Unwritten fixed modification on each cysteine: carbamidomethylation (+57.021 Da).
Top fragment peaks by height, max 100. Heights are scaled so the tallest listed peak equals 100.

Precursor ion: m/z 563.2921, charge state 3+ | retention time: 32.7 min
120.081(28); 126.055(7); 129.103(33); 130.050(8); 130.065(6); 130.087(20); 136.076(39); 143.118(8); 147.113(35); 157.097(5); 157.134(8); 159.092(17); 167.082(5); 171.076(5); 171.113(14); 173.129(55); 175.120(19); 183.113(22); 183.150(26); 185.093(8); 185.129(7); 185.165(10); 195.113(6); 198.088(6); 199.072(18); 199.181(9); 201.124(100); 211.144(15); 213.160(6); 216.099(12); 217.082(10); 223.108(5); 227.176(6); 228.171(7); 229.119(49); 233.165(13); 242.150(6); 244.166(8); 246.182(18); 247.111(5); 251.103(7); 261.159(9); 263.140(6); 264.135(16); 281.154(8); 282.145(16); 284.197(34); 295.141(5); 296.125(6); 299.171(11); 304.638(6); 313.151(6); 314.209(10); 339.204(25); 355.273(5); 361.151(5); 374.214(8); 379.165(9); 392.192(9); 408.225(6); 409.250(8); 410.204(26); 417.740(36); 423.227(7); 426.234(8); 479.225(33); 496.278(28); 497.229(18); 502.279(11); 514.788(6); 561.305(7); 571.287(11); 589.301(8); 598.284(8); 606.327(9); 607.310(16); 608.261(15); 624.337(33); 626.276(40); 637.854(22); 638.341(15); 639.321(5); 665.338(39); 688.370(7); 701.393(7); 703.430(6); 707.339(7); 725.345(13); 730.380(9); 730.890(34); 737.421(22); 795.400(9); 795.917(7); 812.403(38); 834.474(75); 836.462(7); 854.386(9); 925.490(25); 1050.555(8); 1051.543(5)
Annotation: 147.11 (y1+); 246.18 (y2+); 409.25 (y3+); 496.28 (y4+); 624.34 (y5+); 737.42 (y6+); 834.47 (y7+); 417.74 (y7++); 1050.56 (y9+); 730.38 (y13++); 229.12 (b2+); 423.23 (b4+); 725.35 (b7+); 854.39 (b8+); 129.10 (y1-H2O+); 130.09 (y1-NH3+); 228.17 (y2-H2O+); 606.33 (y5-H2O+); 607.31 (y5-NH3+); 707.34 (b7-H2O+); 201.12 (a2+); 264.14 (PPS-H2O internal); 282.15 (PPS internal); 295.14 (PSQ-H2O internal); 313.15 (PSQ internal); 339.20 (PLQ internal); 410.20 (PPSQ internal); 426.23 (PLQS internal); 589.30 (PLQSY internal); 626.28 (PPSQSE internal); 688.37 (PLQSYV internal); 136.08 (Imm-Y)
Top hit: LDPPSQSEPLQSYVK
Estimated confidence: 0.99
Molecular formula: C75H118N18O26
Monoisotopic mass: 1686.8465 Da
Precursor error: +4.7 ppm
Matched intensity: 46%
Bonds covered: 11 of 14
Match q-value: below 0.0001
Neutral mass: 1686.854 Da
Order not fixed by the main ion series: L1-D2, S5-Q6

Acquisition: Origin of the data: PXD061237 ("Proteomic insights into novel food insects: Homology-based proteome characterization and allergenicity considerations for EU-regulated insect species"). Sample details: material: dried whole insect powder. Digestion of the proteins employed trypsin. The instrument in this experiment was Q Exactive HF.